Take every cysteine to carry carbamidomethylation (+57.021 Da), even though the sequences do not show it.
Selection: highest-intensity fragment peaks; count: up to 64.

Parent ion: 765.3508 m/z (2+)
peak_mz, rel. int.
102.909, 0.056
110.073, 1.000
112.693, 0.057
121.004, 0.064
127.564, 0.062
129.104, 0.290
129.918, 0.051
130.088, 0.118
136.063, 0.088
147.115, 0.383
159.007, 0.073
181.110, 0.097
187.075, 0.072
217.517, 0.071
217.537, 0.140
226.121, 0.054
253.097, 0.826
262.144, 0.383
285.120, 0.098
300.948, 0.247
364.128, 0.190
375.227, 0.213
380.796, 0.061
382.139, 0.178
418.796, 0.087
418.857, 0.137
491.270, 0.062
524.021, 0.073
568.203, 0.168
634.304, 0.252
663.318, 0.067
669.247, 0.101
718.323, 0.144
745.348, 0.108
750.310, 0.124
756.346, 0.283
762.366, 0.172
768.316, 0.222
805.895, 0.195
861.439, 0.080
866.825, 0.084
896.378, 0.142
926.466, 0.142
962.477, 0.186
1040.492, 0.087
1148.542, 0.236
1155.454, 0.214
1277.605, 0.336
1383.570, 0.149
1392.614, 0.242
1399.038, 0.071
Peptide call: HDEGETVQGSDIDK (very strong, 99%)
Modified residues: none; Chemical formula: C61H96N18O28; Source protein: UDP-N-acetylmuramate--L-alanine ligase (murC, A0A1D2KZZ0); Protein positions: 22-35; Observed mass: 1528.687 Da; Cleavage: one end was not made by the enzyme; Stretches of unproven order: G4-E5, G9-D11
Peak assignments: 110.073 (Imm-H) | 129.104 (y1-H2O) | 130.088 (y1-NH3) | 147.115 (y1) | 253.097 (b2) | 262.144 (y2) | 364.128 (b3-H2O) | 375.227 (y3) | 382.139 (b3) | 568.203 (b5) | 634.304 (y6) | 669.247 (b6) | 745.348 (y7-NH3) | 750.310 (b7-H2O) | 756.346 (p-H2O^2) | 762.366 (y7) | 768.316 (b7) | 861.439 (y8) | 896.378 (b8) | 962.477 (y9) | 1148.542 (y11) | 1155.454 (b11) | 1277.605 (y12) | 1383.570 (b13) | 1392.614 (y13)

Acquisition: Conditions of this sample: material: bacterial cells; medium: meat simulation medium; time: exponential growth phase. Proteins were cut into peptides with trypsin. MS instrument: Q Exactive HF-X | fragmentation: HCD.